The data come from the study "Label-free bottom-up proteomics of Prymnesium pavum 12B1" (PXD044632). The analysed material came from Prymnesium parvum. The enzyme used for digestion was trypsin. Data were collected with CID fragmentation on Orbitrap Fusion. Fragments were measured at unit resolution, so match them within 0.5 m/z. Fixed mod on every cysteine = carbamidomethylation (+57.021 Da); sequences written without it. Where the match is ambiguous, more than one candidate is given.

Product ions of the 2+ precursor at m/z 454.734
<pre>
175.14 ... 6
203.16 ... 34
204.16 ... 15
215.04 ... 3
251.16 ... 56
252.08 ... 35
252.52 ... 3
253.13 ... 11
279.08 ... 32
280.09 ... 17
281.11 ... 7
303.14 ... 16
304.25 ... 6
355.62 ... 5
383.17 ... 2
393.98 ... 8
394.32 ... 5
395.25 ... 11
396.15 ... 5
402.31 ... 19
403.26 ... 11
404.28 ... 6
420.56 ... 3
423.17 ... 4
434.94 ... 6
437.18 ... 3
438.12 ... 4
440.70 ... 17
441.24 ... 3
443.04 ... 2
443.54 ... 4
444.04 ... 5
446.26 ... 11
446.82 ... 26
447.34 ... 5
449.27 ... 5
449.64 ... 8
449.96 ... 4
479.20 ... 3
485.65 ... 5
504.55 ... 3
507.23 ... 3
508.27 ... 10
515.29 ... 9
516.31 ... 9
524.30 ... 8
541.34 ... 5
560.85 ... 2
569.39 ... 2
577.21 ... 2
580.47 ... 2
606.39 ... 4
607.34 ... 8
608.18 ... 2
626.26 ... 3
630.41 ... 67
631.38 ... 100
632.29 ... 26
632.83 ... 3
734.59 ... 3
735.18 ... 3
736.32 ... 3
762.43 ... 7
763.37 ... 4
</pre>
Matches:
- FMDLVQR	very high, 99%
Modifications: none | Molecular formula: C40H65N11O11S | Monoisotopic mass: 907.4586 Da | Explained intensity: 31% | Cleavages seen: 5 of 6 | Source protein: Imidazole acetol-phosphate transaminase (AB1Y20_019161, A0AB34JTP3)
Fragment annotation:
<pre>
175.14 ... 6 (y1+)
203.16 ... 34 (?)
204.16 ... 15 (?)
215.04 ... 3 (?)
251.16 ... 56 (a2+)
252.08 ... 35 (?)
252.52 ... 3 (?)
253.13 ... 11 (?)
279.08 ... 32 (b2+)
280.09 ... 17 (?)
281.11 ... 7 (?)
303.14 ... 16 (y2+)
304.25 ... 6 (?)
355.62 ... 5 (?)
383.17 ... 2 (?)
393.98 ... 8 (b3+)
394.32 ... 5 (?)
395.25 ... 11 (?)
396.15 ... 5 (?)
402.31 ... 19 (y3+)
403.26 ... 11 (?)
404.28 ... 6 (?)
420.56 ... 3 (?)
423.17 ... 4 (?)
434.94 ... 6 (?)
437.18 ... 3 (?)
438.12 ... 4 (?)
440.70 ... 17 (?)
441.24 ... 3 (?)
443.04 ... 2 (?)
443.54 ... 4 (?)
444.04 ... 5 (?)
446.26 ... 11 (?)
446.82 ... 26 (?)
447.34 ... 5 (?)
449.27 ... 5 (?)
449.64 ... 8 (?)
449.96 ... 4 (?)
479.20 ... 3 (?)
485.65 ... 5 (?)
504.55 ... 3 (?)
507.23 ... 3 (b4+)
508.27 ... 10 (?)
515.29 ... 9 (y4+)
516.31 ... 9 (?)
524.30 ... 8 (?)
541.34 ... 5 (?)
560.85 ... 2 (?)
569.39 ... 2 (?)
577.21 ... 2 (?)
580.47 ... 2 (?)
606.39 ... 4 (b5+)
607.34 ... 8 (?)
608.18 ... 2 (?)
626.26 ... 3 (?)
630.41 ... 67 (y5+)
631.38 ... 100 (?)
632.29 ... 26 (?)
632.83 ... 3 (?)
734.59 ... 3 (?)
735.18 ... 3 (?)
736.32 ... 3 (?)
762.43 ... 7 (?)
763.37 ... 4 (?)
</pre>